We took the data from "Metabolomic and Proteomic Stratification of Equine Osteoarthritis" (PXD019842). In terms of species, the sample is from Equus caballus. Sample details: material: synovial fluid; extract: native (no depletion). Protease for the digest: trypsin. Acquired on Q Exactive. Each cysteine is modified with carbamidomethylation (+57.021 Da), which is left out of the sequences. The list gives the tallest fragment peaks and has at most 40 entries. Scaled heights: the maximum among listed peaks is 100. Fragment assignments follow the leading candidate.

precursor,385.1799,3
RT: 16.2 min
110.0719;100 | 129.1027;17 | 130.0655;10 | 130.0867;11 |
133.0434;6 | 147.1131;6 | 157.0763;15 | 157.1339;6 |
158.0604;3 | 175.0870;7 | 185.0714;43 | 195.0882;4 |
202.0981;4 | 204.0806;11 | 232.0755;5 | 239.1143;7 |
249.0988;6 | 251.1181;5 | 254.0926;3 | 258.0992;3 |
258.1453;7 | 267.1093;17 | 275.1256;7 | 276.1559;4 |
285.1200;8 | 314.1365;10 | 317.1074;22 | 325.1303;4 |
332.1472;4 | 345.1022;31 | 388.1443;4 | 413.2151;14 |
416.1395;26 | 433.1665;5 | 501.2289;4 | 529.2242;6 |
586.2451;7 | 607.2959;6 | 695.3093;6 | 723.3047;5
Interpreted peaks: {"y1 +K": 147.11, "y2 +E": 276.16, "y3 +H": 413.22, "y5 +GH": 607.30, "y1-H2O": 129.10, "y1-NH3": 130.09, "y2-H2O": 258.15, "y2-NH3++": 130.07, "b2-H2O": 345.10, "b3-H2O": 416.14, "b4-H2O": 529.22, "b5-H2O": 586.25, "b6-H2O": 723.30, "a1": 175.09, "int GH": 195.09, "int CA-CO": 204.08, "int CA": 232.08, "int HE-CO": 239.11, "int HE-H2O": 249.10, "int HE": 267.11, "int HH": 275.13, "int GHH": 332.15, "imm. H": 110.07, "imm. C(cam)": 133.04}
Suggested sequence: W(+15.99)CAIGHHEK
ID confidence: low
Alternatives: none
Observed mass: 1152.518 Da